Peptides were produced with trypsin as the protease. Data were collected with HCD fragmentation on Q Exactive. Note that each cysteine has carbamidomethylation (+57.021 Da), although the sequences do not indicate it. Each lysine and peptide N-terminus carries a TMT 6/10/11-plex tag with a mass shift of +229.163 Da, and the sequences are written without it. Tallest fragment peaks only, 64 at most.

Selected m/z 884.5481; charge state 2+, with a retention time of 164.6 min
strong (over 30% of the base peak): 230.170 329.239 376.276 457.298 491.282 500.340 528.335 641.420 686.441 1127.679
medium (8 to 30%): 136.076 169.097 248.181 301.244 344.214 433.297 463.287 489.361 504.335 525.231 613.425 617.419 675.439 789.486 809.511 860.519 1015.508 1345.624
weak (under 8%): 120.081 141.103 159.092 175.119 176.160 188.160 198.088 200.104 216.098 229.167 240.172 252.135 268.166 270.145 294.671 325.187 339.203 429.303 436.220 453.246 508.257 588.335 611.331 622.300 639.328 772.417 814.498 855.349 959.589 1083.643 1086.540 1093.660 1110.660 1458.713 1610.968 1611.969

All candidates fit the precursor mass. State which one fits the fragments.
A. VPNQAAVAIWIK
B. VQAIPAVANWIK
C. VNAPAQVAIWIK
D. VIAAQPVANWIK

Option B: VQAIPAVANWIK. Looking at matched b and y ions, we get 5 for A, 13 for B, 5 for C and 9 for D.

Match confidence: 0.99
Annotation: {"376.276": "y1", "489.361": "y2", "675.439": "y3", "789.486": "y4", "860.519": "y5", "959.589": "y6", "1127.679": "y8", "329.239": "b1", "457.298": "b2", "528.335": "b3", "641.420": "b4", "809.511": "b6", "1093.660": "b9", "1110.660": "y8-NH3", "301.244": "a1", "429.303": "a2", "500.340": "a3", "613.425": "a4", "141.103": "int PA-CO", "169.097": "int PA", "200.104": "int QA", "268.166": "int PAV", "339.203": "int PAVA", "453.246": "int PAVAN", "639.328": "int PAVANW", "159.092": "immonium W", "230.170": "intact tag"}